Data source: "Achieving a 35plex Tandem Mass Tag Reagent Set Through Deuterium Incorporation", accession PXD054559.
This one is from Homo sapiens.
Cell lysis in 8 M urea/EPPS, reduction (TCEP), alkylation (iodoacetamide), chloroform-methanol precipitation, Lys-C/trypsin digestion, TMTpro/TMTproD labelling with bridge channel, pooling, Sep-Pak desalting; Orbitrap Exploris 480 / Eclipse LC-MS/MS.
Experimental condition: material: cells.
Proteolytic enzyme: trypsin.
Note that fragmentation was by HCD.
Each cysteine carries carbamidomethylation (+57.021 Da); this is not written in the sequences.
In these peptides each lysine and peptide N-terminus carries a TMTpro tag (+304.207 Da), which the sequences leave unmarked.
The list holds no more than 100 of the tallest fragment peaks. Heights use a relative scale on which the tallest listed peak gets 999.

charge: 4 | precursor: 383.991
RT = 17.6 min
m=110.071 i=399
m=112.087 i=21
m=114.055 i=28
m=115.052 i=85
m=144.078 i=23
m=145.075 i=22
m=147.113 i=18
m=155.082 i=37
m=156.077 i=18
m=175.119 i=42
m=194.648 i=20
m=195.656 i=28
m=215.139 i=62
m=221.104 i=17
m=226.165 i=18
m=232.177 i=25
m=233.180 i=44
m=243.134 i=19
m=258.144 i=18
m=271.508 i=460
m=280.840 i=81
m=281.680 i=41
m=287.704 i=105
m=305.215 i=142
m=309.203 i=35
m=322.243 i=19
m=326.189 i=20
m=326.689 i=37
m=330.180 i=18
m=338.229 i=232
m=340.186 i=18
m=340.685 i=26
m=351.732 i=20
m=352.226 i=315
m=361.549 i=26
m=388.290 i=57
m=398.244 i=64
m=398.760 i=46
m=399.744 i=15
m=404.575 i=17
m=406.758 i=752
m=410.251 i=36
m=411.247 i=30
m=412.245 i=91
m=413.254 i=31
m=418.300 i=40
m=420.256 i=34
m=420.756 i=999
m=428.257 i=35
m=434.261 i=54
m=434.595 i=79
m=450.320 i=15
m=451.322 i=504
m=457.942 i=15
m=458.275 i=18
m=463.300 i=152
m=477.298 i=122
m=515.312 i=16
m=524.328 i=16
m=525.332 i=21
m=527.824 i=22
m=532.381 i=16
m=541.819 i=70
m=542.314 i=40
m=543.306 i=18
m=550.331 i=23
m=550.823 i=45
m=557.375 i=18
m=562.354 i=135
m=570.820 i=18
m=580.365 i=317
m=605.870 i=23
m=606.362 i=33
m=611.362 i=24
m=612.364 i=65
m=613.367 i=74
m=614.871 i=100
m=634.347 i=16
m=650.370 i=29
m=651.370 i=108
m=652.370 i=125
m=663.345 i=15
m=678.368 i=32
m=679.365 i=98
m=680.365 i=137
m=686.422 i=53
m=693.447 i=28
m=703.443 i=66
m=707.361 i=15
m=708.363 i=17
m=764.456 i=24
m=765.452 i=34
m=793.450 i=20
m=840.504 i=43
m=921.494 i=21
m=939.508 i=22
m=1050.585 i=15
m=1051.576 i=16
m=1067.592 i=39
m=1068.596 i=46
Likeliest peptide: IREHLEK
Est. probability: 60%
Also possible: LREHIEK (confidence 35%)
Leucine and isoleucine cannot be told apart here.
Identified fragments, taking the likeliest candidate: 451.32 y1, 226.17 y1²⁺, 580.37 y2, 693.45 y3, 418.30 b1, 287.70 b2²⁺, 703.44 b3, 352.23 b3²⁺, 840.50 b4, 420.76 b4²⁺, 280.84 b4³⁺, 477.30 b5²⁺, 541.82 b6²⁺, 361.55 b6³⁺, 562.35 y2-H2O, 281.68 y2-H2O²⁺, 557.38 b2-NH3, 686.42 b3-NH3, 412.25 b4-NH3²⁺, 215.14 internal LE-CO, 243.13 internal LE, 110.07 immonium H, 112.09 immonium R-NH3, 305.22 tag ion